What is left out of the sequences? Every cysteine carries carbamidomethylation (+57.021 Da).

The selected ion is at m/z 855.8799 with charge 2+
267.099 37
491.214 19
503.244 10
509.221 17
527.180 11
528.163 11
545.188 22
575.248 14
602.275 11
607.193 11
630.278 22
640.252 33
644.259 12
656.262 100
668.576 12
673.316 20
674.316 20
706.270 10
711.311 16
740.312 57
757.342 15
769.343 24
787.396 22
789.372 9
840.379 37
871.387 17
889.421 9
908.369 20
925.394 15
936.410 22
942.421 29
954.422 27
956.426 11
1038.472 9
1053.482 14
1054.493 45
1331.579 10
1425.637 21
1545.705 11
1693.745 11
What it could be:
* NNSNDIVNAIM[+15.9949]ELTM[+15.9949]	very high
Elemental formula: C68H115N19O28S2 | Mass error: -8.6 ppm | Matched intensity: 60% | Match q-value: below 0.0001 | Source protein: Nascent polypeptide-associated complex subunit alpha (NACA, Q5E9A1) | Species: Bos taurus | Precursor neutral mass: 1709.745 Da | Residues the ladder does not order: N1-D5
Fragment ions:
267.099 37 y2
491.214 19 y4-H2O
503.244 10 none
509.221 17 y4
527.180 11 b5-H2O
528.163 11 b5-NH3
545.188 22 b5
575.248 14 none
602.275 11 none
607.193 11 none
630.278 22 none
640.252 33 none
644.259 12 none
656.262 100 y5
668.576 12 none
673.316 20 none
674.316 20 none
706.270 10 none
711.311 16 none
740.312 57 b7-NH3
757.342 15 b7
769.343 24 y6
787.396 22 none
789.372 9 none
840.379 37 y7
871.387 17 b8
889.421 9 none
908.369 20 none
925.394 15 b9-NH3
936.410 22 y8-H2O
942.421 29 b9
954.422 27 y8
956.426 11 none
1038.472 9 b10-NH3
1053.482 14 y9
1054.493 45 none
1331.579 10 b12
1425.637 21 none
1545.705 11 b14
1693.745 11 none

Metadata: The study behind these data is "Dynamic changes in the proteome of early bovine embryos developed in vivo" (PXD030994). Sample organism: Bos taurus. Sample conditions: strain: Holstein (donor dams); material: pooled embryos; setting: developed in vivo; time: blastocyst. Proteins were proteolysed with trypsin. The mass spectrometer was timsTOF Pro.